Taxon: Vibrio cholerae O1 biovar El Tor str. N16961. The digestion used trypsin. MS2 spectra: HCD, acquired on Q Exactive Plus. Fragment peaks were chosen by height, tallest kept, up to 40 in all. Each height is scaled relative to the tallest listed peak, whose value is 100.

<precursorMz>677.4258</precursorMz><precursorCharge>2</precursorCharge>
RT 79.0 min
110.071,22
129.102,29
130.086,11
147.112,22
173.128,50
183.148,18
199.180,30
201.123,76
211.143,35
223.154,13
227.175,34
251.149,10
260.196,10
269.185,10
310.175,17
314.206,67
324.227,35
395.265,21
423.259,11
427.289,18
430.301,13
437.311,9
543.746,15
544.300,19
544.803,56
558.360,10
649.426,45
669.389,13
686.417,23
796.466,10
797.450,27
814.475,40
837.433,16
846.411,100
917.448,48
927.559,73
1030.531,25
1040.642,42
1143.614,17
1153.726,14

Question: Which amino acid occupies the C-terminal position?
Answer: Lysine (K).

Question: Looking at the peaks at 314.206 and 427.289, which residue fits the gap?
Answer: Delta = 113.083; match: leucine or isoleucine (L/I) (residue mass 113.084).

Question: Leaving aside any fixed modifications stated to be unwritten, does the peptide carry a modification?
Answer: No, none.

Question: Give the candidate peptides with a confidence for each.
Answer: SLLLLQQQGLLK (prob. 99%)

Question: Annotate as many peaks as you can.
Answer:
b2+ 201.12
y8+ 927.56
b3+ 314.21
a2+ 173.13
y9+ 1040.64
y7+ 814.48
internal LL 227.18
internal LL-CO 199.18
y1-H2O+ 129.10
y7-NH3+ 797.45
y6+ 686.42
y1+ 147.11
b4+ 427.29
y10+ 1153.73
y6-NH3+ 669.39
y4+ 430.30
y1-NH3+ 130.09
y5+ 558.36
y2+ 260.20